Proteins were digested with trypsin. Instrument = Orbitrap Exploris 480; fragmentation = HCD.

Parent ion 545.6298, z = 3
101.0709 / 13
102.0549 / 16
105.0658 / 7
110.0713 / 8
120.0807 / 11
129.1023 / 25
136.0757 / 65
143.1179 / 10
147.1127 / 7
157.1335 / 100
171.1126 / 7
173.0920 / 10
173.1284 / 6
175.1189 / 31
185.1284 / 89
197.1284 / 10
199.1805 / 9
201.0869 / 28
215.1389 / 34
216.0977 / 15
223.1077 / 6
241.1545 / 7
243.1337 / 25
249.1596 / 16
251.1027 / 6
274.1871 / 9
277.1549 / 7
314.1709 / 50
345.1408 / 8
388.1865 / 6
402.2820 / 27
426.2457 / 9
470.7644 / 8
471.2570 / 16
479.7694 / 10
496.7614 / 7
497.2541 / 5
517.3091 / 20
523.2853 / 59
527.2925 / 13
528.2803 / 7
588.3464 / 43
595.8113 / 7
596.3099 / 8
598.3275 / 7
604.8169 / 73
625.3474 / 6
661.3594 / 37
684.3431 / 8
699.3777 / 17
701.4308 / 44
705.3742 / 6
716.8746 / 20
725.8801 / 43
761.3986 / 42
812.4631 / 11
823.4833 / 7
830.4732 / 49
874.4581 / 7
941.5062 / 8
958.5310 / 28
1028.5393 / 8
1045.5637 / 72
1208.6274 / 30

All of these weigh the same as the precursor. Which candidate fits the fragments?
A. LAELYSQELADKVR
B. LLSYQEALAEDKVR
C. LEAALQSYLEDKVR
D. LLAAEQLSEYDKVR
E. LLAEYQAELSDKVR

Selected: A, LAELYSQELADKVR. Compare the matched b and y ions: 18 for A, 6 for B, 8 for C, 5 for D and 9 for E.

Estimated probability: 0.99
Peak annotations:
175.1189,y1+
274.1871,y2+
402.2820,y3+
517.3091,y4+
588.3464,y5+
701.4308,y6+
830.4732,y7+
958.5310,y8+
479.7694,y8++
1045.5637,y9+
523.2853,y9++
1208.6274,y10+
604.8169,y10++
661.3594,y11++
725.8801,y12++
761.3986,y13++
185.1284,b2+
314.1709,b3+
812.4631,y7-H2O+
941.5062,y8-NH3+
470.7644,y8-H2O++
471.2570,y8-NH3++
1028.5393,y9-NH3+
595.8113,y10-H2O++
596.3099,y10-NH3++
716.8746,y12-H2O++
157.1335,a2+
173.0920,int(AE-CO)
201.0869,int(AE)
215.1389,int(EL-CO)
216.0977,int(SQ)
223.1077,int(YS-CO)
243.1337,int(EL)
249.1596,int(LY-CO)
251.1027,int(YS)
277.1549,int(LY)
345.1408,int(SQE)
101.0709,imm Q
102.0549,imm E
136.0757,imm Y